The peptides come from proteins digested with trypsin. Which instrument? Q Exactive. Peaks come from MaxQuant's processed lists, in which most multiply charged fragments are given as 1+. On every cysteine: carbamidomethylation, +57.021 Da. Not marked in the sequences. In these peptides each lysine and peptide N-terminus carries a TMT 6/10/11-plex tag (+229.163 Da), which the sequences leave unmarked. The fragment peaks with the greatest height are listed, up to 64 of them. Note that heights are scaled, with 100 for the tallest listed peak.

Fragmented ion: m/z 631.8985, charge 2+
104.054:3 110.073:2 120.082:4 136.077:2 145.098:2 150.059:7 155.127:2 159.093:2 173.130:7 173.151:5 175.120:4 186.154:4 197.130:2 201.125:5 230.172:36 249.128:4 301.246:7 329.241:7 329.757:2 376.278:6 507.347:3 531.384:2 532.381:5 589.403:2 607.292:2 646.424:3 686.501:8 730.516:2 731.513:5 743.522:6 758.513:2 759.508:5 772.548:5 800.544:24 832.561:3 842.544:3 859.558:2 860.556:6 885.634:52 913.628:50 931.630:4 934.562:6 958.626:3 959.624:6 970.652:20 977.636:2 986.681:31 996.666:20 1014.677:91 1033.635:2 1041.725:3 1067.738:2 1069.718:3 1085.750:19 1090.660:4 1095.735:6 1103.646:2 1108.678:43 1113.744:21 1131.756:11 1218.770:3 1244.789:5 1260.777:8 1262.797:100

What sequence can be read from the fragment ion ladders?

With m/z 631.8985 and charge 2+, the precursor has a neutral mass of 1261.782 Da.

y-ion series, C-terminus onward, starting at 19.018 (water plus a proton):
y1 150.059: +131.041 = M
y2 249.128: +99.069 = V
y(n) 934.562: +685.434 = a gap, left open
Gap from the last y ion to MH+: 328.23 = V with the terminal +229.16

b ladder, read from the N-terminal end, beginning with a proton (1.007):
b1 329.241: +328.234 = V with the terminal +229.16
b2 686.501: +357.260 = K(+229.16)
b3 743.522: +57.021 = G
b4 800.544: +57.022 = G
b5 913.628: +113.084 = L/I
b6 1014.677: +101.049 = T
b7 1113.744: +99.067 = V
What remains between the final b ion and the whole peptide (MH+, less water)? 131.04 = M

matched_peptide = VKGGLTVM; calculated_mass = 1261.783 Da. Note that the steps do not separate L from I.

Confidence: 99%
Annotation: 104.054 = imm M, 150.059 = y1+, 230.172 = intact tag, 249.128 = y2+, 301.246 = a1+, 329.241 = b1+, 686.501 = b2+, 743.522 = b3+, 772.548 = a4+, 800.544 = b4+, 885.634 = a5+, 913.628 = b5+, 934.562 = y7+, 986.681 = a6+, 996.666 = b6-H2O+, 1014.677 = b6+, 1085.750 = a7+, 1095.735 = b7-H2O+, 1113.744 = b7+, 1262.797 = precursor+